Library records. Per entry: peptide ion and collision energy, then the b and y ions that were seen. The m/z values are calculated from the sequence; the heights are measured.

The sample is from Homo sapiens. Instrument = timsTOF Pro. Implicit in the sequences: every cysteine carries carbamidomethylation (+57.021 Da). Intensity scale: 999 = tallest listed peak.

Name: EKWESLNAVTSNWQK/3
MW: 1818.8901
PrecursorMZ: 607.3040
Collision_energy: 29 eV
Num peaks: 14
258.145 492 b2
275.171 308 y2
524.265 298 y9^2
575.294 308 y4
662.326 597 y5
688.844 731 y12^2
763.373 999 y6
773.370 502 b13^2
773.383 159 b6
781.884 586 y13^2
837.400 353 b14^2
887.426 547 b7
933.479 214 y8
958.463 288 b8

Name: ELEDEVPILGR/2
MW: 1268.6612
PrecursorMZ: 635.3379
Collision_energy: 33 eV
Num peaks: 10
372.177 208 b3
458.309 248 y4
487.203 289 b4
555.361 999 y5
616.246 338 b5
654.430 406 y6
715.314 217 b6
783.472 618 y7
898.499 375 y8
1027.542 397 y9

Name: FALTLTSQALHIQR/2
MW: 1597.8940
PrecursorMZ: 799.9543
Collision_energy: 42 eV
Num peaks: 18
219.113 644 b2
303.178 993 y2
332.197 354 b3
416.262 464 y3
433.245 683 b4
546.329 522 b5
553.320 722 y4
647.376 477 b6
666.405 619 y5
737.442 838 y6
865.500 999 y7
933.504 451 b9
952.532 387 y8
1053.580 612 y9
1166.664 786 y10
1183.647 438 b11
1267.712 425 y11
1380.796 348 y12

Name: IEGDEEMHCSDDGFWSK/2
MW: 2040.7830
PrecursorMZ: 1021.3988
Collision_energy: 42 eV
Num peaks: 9
415.182 659 b4
624.314 861 y5
673.268 999 b6
804.308 797 b7
854.368 903 y7
1238.490 425 y10
1303.457 383 b11
1475.505 712 b13
1622.573 404 b14

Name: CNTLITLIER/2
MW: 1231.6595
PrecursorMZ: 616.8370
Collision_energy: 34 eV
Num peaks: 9
376.129 353 b3
417.246 391 y3
530.330 310 y4
602.297 429 b5
631.377 619 y5
744.461 999 y6
857.545 711 y7
958.593 320 y8
1072.636 451 y9

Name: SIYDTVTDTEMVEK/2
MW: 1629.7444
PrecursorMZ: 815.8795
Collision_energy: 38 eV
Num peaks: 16
201.123 999 b2
276.155 513 y2
364.187 192 b3
375.224 312 y3
479.214 467 b4
506.264 348 y4
580.261 316 b5
635.307 376 y5
736.355 358 y6
851.382 449 y7
895.404 188 b8
952.429 481 y8
1051.498 270 y9
1152.545 270 y10
1267.572 220 y11
1430.635 165 y12

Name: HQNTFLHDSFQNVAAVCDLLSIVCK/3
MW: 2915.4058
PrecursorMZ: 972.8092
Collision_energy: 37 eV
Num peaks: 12
540.747 999 b9^2
741.368 301 b6
784.866 670 b13^2
820.384 664 b14^2
855.903 452 b15^2
905.437 424 b16^2
947.523 123 y8
985.452 463 b17^2
1080.486 435 b9
1107.554 458 y9
1227.554 285 b10
1348.696 218 y12

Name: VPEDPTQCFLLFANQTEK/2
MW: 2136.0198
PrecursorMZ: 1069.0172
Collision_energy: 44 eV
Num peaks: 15
326.171 803 b3
441.198 627 b4
505.262 558 y4
538.251 813 b5
619.305 999 y5
690.342 372 y6
767.357 696 b7
837.410 833 y7
927.388 323 b8
950.494 529 y8
1063.578 617 y9
1187.540 284 b10
1210.647 500 y10
1370.677 480 y11
1696.836 225 y14

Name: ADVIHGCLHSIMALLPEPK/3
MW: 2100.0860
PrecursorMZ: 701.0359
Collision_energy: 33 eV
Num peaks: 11
470.261 496 y4
502.243 999 b9^2
545.759 726 b10^2
583.345 328 y5
696.429 524 y6
767.466 461 y7
851.942 643 y15^2
898.507 503 y8
908.484 412 y16^2
929.471 664 b17^2
1098.623 370 y10